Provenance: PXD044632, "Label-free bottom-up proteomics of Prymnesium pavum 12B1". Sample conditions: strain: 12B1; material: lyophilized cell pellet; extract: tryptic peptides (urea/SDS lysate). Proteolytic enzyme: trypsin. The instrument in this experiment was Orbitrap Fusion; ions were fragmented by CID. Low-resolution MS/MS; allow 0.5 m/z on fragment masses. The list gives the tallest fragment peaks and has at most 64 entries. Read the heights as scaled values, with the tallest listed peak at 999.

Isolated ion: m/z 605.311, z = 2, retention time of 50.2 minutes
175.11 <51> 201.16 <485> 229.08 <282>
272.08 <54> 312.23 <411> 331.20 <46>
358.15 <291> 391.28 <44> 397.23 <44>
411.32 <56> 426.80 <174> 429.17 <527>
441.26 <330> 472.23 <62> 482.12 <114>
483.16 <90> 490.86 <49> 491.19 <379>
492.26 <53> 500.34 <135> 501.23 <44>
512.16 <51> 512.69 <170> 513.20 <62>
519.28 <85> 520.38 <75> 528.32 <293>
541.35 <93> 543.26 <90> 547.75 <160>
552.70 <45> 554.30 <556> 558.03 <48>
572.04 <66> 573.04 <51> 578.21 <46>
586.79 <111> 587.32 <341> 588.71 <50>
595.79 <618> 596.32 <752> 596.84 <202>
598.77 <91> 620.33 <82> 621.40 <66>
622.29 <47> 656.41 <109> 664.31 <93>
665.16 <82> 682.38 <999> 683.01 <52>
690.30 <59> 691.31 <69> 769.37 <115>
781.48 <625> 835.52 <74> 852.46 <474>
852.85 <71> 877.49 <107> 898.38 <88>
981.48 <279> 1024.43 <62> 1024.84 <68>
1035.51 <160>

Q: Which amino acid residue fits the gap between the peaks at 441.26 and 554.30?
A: For a gap of 113.04, the match is leucine or isoleucine (L/I), with residue mass 113.08.

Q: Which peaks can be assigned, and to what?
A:
y1: 175.11
y2: 312.23
y3: 441.26
y4: 554.30
y5: 682.38
y6: 781.48
y6++: 391.28
y7: 852.46
y7++: 426.80
y8: 981.48
y8++: 491.19
y9++: 547.75
b2: 229.08
b3: 358.15
b4: 429.17
b5: 528.32
b6: 656.41
b7: 769.37
b8: 898.38
b9: 1035.51
y5-H2O: 664.31
y7-NH3: 835.52
b4-H2O: 411.32
a2: 201.16
prec-H2O++: 596.32

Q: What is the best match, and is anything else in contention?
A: DLEAVQLEHR
Confidence: very high, 99%
Competing matches: none close

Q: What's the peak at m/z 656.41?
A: The peak at m/z 656.41 is b6: the first 6 residues (DLEAVQ), charge 1+.

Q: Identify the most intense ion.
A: m/z 682.38 corresponds to y5, i.e. the last 5 residues (QLEHR), charge 1+.

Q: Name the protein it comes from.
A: PH domain-containing protein (AB1Y20_002775, A0AB34JCS0), residues 165 to 174.